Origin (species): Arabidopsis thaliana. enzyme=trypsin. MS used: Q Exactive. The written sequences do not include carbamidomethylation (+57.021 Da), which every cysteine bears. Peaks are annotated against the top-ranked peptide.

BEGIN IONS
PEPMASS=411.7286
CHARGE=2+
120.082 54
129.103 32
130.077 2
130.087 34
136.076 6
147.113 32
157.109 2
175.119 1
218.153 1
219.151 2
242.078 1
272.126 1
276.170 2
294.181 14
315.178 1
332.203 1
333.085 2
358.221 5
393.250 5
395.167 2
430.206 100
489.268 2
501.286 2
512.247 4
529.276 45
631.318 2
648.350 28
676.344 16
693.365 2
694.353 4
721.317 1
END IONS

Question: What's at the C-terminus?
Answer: The residue is lysine (K).

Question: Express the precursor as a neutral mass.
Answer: Subtract 1.00728 from the m/z and multiply the result by 2: 821.443 Da.

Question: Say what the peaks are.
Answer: [(147.113, "y(1) +K"), (294.181, "y(2) +F"), (393.250, "y(3) +V"), (315.178, "b(3) +RGT"), (430.206, "b(4) +D"), (529.276, "b(5) +V"), (676.344, "b(6) +F"), (129.103, "y(1)-18"), (130.087, "y(1)-17"), (276.170, "y(2)-18"), (512.247, "b(5)-17"), (648.350, "a(6)"), (120.082, "F immonium")]

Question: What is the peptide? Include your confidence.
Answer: RGTDVFK
How sure: 98%

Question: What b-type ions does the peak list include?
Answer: b3, b4, b5 and b6.

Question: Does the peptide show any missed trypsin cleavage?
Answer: Missed cleavages: 1; C-terminal to R1.